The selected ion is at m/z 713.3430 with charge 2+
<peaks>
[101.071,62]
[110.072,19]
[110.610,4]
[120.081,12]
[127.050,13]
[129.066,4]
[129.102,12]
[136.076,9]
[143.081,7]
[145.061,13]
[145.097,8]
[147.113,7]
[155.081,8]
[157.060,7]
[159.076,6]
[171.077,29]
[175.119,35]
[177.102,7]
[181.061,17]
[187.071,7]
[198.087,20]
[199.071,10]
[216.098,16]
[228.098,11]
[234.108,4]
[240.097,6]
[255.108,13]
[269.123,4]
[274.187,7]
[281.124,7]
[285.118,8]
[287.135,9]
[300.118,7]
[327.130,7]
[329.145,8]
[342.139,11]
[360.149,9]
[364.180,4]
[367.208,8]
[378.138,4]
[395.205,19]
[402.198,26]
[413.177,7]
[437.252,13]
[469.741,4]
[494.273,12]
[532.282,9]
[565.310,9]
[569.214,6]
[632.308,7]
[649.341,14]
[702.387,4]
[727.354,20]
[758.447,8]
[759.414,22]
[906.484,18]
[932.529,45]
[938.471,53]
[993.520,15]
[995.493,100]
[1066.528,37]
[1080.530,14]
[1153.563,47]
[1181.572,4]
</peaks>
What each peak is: 147.113 [y1]; 995.493 [y9]; 216.098 [b2]; 129.102 [y1-H2O]; 198.087 [b2-H2O]; 199.071 [b2-NH3]; 285.118 [b3-H2O]; 413.177 [b4-H2O]; 101.071 [Q immonium]
Possible identities:
  TNSQKGASSTWMK	0.90
Modified residues: none | Calculated monoisotopic mass: 1424.6718 Da | Mass error: -0.3 ppm | Matched intensity: 25% | Backbone bonds with an ion: 3 of 12 | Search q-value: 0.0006 | Protein's organism: Homo sapiens

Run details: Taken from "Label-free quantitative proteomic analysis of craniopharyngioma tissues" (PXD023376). Sample: Homo sapiens. Sample details: material: tumor tissue; clinical group: papillary craniopharyngioma. Digestion protease: trypsin. The mass spectrometer used was Q Exactive Plus, with HCD as the fragmentation method.